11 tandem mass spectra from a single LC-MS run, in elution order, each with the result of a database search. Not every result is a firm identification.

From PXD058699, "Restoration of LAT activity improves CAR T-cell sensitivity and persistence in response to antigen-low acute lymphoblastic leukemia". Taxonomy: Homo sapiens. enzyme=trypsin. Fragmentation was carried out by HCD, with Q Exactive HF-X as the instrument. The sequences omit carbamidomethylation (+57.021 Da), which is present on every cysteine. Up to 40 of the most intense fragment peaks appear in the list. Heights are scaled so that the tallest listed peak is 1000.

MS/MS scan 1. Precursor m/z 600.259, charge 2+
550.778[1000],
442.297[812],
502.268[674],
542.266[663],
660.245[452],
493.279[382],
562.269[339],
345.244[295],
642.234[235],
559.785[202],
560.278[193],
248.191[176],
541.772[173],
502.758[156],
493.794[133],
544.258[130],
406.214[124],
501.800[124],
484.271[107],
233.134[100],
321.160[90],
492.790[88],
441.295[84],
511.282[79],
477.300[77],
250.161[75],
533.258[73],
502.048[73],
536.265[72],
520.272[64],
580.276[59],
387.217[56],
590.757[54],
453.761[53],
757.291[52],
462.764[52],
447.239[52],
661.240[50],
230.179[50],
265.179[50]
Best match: SR[Label:13C(6)]SS[Phospho]SS[Phospho]PPPK[Label:2H(4)] (confidence 0.40) or SR[Label:13C(6)]S[Phospho]SSS[Phospho]PPPK[Label:2H(4)] (confidence 0.30) or SR[Label:13C(6)]SSS[Phospho]S[Phospho]PPPK[Label:2H(4)] (confidence 0.10) or SR[Label:13C(6)]SS[Phospho]S[Phospho]SPPPK[Label:2H(4)] (confidence 0.05)
The fragments leave the site open.
Marked peaks (first sequence):
ion	m/z
y2-H2O	230.18
b2-NH3	233.13
y2	248.19
b2	250.16
y3	345.24
b4-H3PO4	406.21
y4	442.30
b6-H3PO4	660.25
b7-H3PO4	757.29

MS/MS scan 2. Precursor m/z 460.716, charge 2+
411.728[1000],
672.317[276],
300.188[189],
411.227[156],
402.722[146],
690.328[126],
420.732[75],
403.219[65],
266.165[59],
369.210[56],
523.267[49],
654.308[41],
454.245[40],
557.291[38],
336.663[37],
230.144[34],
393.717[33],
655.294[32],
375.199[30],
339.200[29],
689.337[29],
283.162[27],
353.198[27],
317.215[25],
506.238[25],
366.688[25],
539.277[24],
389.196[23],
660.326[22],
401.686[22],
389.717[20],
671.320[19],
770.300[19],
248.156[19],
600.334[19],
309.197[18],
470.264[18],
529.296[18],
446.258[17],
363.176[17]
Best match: R[Label:13C(6)]HS[Phospho]TSDK[Label:2H(4)] (confidence 0.98)
Chemical formula: C26[13C]6H52[2H]4N13O16P | Backbone bonds with an ion: 5 of 6 | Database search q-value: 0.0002
Marked peaks:
ion	m/z
y2-H2O	248.16
y2	266.17
b2-NH3	283.16
b2	300.19
b6-H3PO4++	336.66
y3	353.20
b3-H3PO4	369.21
parent-H3PO4++	411.73
y4	454.25
y5-H3PO4	523.27
b5-H3PO4	557.29
y6-H3PO4	660.33
b6-H3PO4	672.32
b6	770.30

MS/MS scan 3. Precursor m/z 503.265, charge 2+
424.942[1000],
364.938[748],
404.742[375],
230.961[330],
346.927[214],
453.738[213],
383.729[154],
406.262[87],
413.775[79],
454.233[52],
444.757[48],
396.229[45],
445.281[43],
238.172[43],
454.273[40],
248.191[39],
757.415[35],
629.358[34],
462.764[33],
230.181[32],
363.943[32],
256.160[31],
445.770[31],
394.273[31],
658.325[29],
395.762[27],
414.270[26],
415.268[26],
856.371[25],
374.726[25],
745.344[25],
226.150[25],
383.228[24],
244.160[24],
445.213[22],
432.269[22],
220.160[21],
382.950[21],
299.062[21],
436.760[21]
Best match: K[Label:2H(4)]QATS[Phospho]PASK[Label:2H(4)] (confidence 0.55) or K[Label:2H(4)]QAT[Phospho]SPASK[Label:2H(4)] (confidence 0.30)
The fragments leave the site open.
Marked peaks (first sequence):
ion	m/z
y2-H2O	220.16
y2	238.17
b2-NH3	244.16
y4	406.26
b4-H2O	415.27
parent-H3PO4++	454.27
y7	745.34
b8-H3PO4	757.42
y8-NH3	856.37

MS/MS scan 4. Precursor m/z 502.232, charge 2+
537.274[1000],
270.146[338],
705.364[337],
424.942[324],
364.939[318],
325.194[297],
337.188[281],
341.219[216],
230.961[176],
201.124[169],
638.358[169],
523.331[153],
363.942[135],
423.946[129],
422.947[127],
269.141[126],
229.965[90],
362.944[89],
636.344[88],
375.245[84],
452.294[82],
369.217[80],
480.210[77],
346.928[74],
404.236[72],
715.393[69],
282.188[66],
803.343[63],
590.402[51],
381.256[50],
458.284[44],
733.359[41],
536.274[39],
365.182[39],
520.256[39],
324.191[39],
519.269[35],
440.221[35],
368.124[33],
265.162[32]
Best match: SLS[Phospho]VPDSGR[Label:13C(6)] (confidence 0.99)
Chemical formula: C31[13C]6H65N12O18P | Backbone bonds with an ion: 5 of 8 | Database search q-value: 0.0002
Marked peaks:
ion	m/z
b2	201.12
y5++	269.14
b3-H3PO4	270.15
y3	325.19
b3	368.12
b4-H3PO4	369.22
y4	440.22
y5-H2O	519.27
y5	537.27
y6	636.34
y7-H3PO4	705.36
y7	803.34

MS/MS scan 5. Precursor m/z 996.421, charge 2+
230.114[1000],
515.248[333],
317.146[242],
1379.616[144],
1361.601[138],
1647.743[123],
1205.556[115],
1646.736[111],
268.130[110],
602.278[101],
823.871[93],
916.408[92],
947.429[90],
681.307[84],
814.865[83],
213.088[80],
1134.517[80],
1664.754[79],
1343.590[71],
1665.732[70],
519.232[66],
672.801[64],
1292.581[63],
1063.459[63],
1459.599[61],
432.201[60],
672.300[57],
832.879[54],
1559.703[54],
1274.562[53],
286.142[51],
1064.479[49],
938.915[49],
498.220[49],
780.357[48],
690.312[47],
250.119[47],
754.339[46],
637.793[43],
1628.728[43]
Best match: AS[Phospho]PGHSPHYFAASSPTSPN (confidence 0.50) or ASPGHS[Phospho]PHYFAASSPTSPN (confidence 0.45)
The fragments leave the site open.
Marked peaks (first sequence):
ion	m/z
y2-NH3	213.09
y2	230.11
internal SPT-H2O	268.13
internal SPT	286.14
y3	317.15
b5-H3PO4	432.20
y5-NH3	498.22
y5	515.25
b6-H3PO4	519.23
y6	602.28
b14-H3PO4++	690.31
b17-H3PO4++	832.88
b9-H3PO4	916.41
parent-H3PO4++	947.43
b10-H3PO4	1063.46
b11-H3PO4	1134.52
b12-H3PO4	1205.56
b13-H3PO4	1292.58
b14-H3PO4	1379.62
b14-H2O	1459.60
b17-H3PO4	1664.75

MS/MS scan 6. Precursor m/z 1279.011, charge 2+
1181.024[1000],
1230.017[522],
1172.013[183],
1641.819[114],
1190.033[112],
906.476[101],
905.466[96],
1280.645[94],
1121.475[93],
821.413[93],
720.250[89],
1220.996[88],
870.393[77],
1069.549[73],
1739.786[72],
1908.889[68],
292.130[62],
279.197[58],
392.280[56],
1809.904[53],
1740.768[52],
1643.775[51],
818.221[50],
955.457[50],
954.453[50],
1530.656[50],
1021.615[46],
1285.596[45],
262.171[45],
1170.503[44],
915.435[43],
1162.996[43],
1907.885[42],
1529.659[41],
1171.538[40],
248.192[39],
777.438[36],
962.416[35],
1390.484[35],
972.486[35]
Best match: YQEDS[Phospho]DPER[Label:13C(6)]S[Phospho]DYEEQQLQK[Label:2H(4)] (confidence 0.90)
Chemical formula: C93[13C]6H145[2H]4N27O48P2 | Backbone bonds with an ion: 7 of 18 | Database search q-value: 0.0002
Marked peaks:
ion	m/z
y2-NH3	262.17
y2	279.20
b2	292.13
y3	392.28
b6-H3PO4	720.25
y6	777.44
b6	818.22
y13-H3PO4++	821.41
y13++	870.39
y7	906.48
y15-H3PO4++	962.42
y8	1069.55
parent-H3PO4++	1230.02
b11-H3PO4	1390.48
y13-H3PO4	1641.82
y13	1739.79

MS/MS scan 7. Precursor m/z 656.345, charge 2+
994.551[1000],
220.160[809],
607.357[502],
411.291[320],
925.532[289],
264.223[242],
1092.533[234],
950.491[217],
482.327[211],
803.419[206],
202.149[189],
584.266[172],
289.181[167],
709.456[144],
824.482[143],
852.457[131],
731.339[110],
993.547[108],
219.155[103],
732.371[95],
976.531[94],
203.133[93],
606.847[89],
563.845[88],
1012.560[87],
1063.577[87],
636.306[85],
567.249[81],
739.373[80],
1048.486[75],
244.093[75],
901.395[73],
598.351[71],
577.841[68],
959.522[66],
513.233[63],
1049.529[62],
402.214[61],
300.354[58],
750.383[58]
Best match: SK[Label:2H(4)]S[Phospho]TDNLAFLK[Label:2H(4)] (confidence 0.98)
Chemical formula: C54H83[2H]8N14O21P | Backbone bonds with an ion: 7 of 10 | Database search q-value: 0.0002
Marked peaks:
ion	m/z
b2-H2O	202.15
b2-NH3	203.13
b2	220.16
y2	264.22
b3-H3PO4	289.18
b8-H3PO4++	402.21
y3	411.29
y4	482.33
y10-H3PO4++	563.85
parent-H3PO4++	607.36
y6	709.46
b8-H3PO4	803.42
y7	824.48
b8	901.40
y8	925.53
b9-H3PO4	950.49
y9-H3PO4	994.55
b10-H3PO4	1063.58
y9	1092.53

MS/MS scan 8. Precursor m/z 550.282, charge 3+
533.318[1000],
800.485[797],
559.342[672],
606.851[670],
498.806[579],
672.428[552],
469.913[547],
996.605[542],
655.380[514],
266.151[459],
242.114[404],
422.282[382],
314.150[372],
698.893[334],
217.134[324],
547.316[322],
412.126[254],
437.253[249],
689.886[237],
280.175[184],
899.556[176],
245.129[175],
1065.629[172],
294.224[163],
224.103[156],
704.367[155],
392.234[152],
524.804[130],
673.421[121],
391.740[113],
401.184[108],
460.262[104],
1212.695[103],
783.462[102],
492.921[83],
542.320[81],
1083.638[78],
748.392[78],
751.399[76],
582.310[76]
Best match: GPSPFS[Phospho]PVQLHQLR[Label:13C(6)] (confidence 0.99)
Chemical formula: C65[13C]6H112N21O22P | Backbone bonds with an ion: 9 of 13 | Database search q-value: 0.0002
Marked peaks:
ion	m/z
internal PF-CO	217.13
b3-H2O	224.10
b3	242.11
internal PF	245.13
y4++	280.18
y2	294.22
y6-NH3++	392.23
internal PFS[Phospho]	412.13
y3	422.28
y11+++	469.91
y8++	498.81
y9-H3PO4++	533.32
y4-NH3	542.32
y4	559.34
y9++	582.31
y10-H3PO4++	606.85
y11-H3PO4++	655.38
y5	672.43
y12-H3PO4++	698.89
y11++	704.37
y6-NH3	783.46
y6	800.49
y7	899.56
y8	996.61
y9-H3PO4	1065.63
y10-H3PO4	1212.70

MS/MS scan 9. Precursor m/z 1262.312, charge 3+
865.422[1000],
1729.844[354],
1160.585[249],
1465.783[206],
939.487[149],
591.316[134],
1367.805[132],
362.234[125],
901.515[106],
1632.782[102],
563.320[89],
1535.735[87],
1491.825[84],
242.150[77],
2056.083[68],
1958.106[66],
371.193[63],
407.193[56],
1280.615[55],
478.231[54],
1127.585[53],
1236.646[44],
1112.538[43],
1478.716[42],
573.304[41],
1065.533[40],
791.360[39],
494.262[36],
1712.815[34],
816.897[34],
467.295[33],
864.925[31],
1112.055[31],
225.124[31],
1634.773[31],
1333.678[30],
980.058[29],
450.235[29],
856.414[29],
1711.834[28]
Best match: K[Label:2H(4)]PPGT[Phospho]PPPSALPLGAPPPDALPPGPTPEDSPSLETGSR[Label:13C(6)] (confidence 0.60) or K[Label:2H(4)]PPGTPPPS[Phospho]ALPLGAPPPDALPPGPTPEDSPSLETGSR[Label:13C(6)] (confidence 0.30)
The fragments leave the site open.
Marked peaks (first sequence):
ion	m/z
internal LGA	242.15
internal PPPD	407.19
internal PPPSA	450.24
b5-H3PO4	467.30
internal PPPDA	478.23
internal PPDAL	494.26
internal PPPSAL	563.32
internal PPPDAL	591.32
y16++	816.90
y17++	865.42
y9	939.49
y22++	1112.06
b11	1127.59
y23++	1160.59
y12	1280.62
b15-H3PO4	1367.81
b15	1465.78
y14	1478.72
y15	1535.74
y16	1632.78
y17-H2O	1711.83
y17-NH3	1712.82
y17	1729.84
b21-H3PO4	1958.11
b21	2056.08

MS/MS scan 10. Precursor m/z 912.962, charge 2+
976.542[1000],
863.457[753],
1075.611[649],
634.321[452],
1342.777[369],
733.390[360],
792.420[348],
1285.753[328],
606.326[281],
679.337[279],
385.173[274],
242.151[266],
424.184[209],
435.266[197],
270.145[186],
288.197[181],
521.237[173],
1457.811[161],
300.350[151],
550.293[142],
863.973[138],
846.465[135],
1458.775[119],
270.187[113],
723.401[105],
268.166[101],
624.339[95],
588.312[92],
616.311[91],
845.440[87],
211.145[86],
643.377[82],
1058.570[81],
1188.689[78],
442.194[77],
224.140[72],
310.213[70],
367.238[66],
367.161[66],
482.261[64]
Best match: SS[Phospho]LDGPIVLAIEDFHK[Label:2H(4)] (confidence 0.50) or S[Phospho]SLDGPIVLAIEDFHK[Label:2H(4)] (confidence 0.45)
The fragments leave the site open.
Marked peaks (first sequence):
ion	m/z
internal PI	211.15
internal GPI	268.17
b3-H3PO4	270.15
y2-H2O	270.19
y2	288.20
internal PIV	310.21
b4-H3PO4	385.17
y3	435.27
b5-H3PO4	442.19
y4	550.29
y11++	643.38
y5	679.34
y6	792.42
y7-H2O	845.44
y7	863.46
parent-H3PO4++	863.97
y8	976.54
y9	1075.61
y10	1188.69
y11	1285.75
y12	1342.78

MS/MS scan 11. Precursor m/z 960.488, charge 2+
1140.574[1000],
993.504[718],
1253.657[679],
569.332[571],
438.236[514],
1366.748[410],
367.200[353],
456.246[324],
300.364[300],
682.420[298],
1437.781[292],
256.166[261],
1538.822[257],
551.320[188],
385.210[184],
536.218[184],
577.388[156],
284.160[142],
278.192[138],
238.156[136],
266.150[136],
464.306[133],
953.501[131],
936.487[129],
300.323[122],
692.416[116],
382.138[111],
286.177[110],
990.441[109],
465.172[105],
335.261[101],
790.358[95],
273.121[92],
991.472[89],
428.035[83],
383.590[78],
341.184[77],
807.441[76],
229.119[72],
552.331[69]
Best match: S[Phospho]TITALLFGEDDLEALK[Label:2H(4)] (confidence 0.80) or ST[Phospho]ITALLFGEDDLEALK[Label:2H(4)] (confidence 0.20)
The fragments leave the site open.
Marked peaks (first sequence):
ion	m/z
internal DL	229.12
b3-H3PO4	284.16
internal ITA	286.18
y3	335.26
b3	382.14
b4-H3PO4	385.21
b5-H3PO4	456.25
y4	464.31
b4-H2O	465.17
b5-H2O	536.22
b6-H3PO4	569.33
y5	577.39
b7-H3PO4	682.42
y6	692.42
y7	807.44
y8	936.49
y9	993.50
y10	1140.57
y11	1253.66
y12	1366.75
y13	1437.78
y14	1538.82